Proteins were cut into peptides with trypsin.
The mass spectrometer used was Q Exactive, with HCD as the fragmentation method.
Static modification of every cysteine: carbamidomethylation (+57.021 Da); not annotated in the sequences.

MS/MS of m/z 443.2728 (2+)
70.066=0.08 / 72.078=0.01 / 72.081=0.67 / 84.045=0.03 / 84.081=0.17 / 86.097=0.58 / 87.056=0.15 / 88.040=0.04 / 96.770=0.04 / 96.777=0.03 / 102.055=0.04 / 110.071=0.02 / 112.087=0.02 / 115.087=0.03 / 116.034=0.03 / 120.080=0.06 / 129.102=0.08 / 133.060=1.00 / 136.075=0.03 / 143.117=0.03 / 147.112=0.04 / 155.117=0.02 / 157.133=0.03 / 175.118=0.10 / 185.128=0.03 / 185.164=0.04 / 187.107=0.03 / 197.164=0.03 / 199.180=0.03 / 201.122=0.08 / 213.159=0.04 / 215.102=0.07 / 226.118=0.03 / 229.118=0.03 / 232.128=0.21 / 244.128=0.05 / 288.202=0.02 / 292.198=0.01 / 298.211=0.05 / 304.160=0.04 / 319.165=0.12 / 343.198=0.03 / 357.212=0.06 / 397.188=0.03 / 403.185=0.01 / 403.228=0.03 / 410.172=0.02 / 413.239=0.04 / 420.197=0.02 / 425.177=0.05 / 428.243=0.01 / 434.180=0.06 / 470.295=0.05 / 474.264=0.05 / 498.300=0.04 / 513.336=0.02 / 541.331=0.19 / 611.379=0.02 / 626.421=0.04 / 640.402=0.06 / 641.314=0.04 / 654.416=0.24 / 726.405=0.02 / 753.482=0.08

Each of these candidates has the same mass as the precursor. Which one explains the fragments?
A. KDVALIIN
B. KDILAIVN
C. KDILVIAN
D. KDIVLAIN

The answer is B.

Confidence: high, 99%
What each peak is: 133.060 y1 | 232.128 y2 | 244.128 b2 | 357.212 b3 | 470.295 b4 | 541.331 b5 | 654.416 b6 | 753.482 b7 | 116.034 y1-17 | 215.102 y2-17 | 226.118 b2-18 | 513.336 a5 | 626.421 a6 | 157.133 int(LA-28) | 185.128 int(LA) | 185.164 int(IV-28) | 201.122 int(DI-28) | 213.159 int(IV) | 229.118 int(DI) | 298.211 int(ILA) | 413.239 int(DILA) | 72.081 imm. V | 84.081 imm. K-17 | 86.097 imm. L/I | 87.056 imm. N | 88.040 imm. D